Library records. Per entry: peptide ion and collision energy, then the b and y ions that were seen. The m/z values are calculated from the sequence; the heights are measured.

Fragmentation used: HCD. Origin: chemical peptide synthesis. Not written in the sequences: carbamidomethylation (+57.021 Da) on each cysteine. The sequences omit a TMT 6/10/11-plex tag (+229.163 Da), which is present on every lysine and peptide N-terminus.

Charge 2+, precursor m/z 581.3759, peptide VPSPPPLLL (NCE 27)
132.10 36 y1+
245.19 535 y2+
329.24 226 b1+
455.32 36 y4+
513.32 464 b3+
552.38 95 y5+
610.38 36 b4+
649.43 178 y6+
707.43 12 b5+
917.57 999 b7+
1030.65 59 b8+

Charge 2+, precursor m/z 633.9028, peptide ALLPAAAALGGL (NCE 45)
132.10 90 y1+
189.12 60 y2+
246.14 30 y3+
301.21 160 b1+
414.29 410 b2+
527.38 999 b3+
624.43 30 b4+
695.47 709 b5+
766.50 320 b6+
837.54 100 b7+
908.58 30 b8+

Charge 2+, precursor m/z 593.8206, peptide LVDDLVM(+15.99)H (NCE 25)
156.08 999 y1+
303.11 549 y2+
343.25 50 b1+
402.18 70 y3+
442.32 30 b2+
515.26 120 y4+
557.35 180 b3+
630.29 90 y5+
672.38 340 b4+
785.46 310 b5+
884.53 500 b6+
1031.56 320 b7+

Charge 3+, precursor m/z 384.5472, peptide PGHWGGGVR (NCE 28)
175.12 130 y1+
261.16 230 b3++
316.17 70 y6++
331.21 30 y3+
354.19 130 b4++
382.71 100 b5++
384.24 579 b2+
388.23 160 y4+
411.22 30 b6++
439.73 60 b7++
445.25 999 y5+
489.26 20 b8++
521.30 779 b3+
631.33 360 y6+